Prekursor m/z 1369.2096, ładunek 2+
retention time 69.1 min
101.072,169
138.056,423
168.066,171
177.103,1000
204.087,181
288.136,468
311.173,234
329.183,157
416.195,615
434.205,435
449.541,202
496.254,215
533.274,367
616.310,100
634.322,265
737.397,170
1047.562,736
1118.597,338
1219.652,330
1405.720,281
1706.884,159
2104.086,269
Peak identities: 496.25 y4, 737.40 y6 +QL, 1047.56 y9 +PNV, 1118.60 y10 +A, 1219.65 y11 +T, 1405.72 y12 +W, 2104.09 y19, 434.21 b3 +(+57.02)-FTQ, 533.27 b4 +V, 634.32 b5 +T, 288.14 b2-H2O, 416.20 b3-H2O, 616.31 b5-H2O, 177.10 a1, 311.17 int PNV, 329.18 int TQV, 101.07 immonium Q
Peptide: (+57.02)-FTQVTPTSLTAQWTAPNVQLTGYR (confidence 0.40)

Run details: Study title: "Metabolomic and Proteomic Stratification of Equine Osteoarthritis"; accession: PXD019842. organism=Equus caballus. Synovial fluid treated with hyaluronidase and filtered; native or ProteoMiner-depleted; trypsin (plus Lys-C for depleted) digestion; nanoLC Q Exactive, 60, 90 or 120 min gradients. The sample: material: synovial fluid; extract: ProteoMiner depleted. Proteins were digested with trypsin. MS instrument: Q Exactive.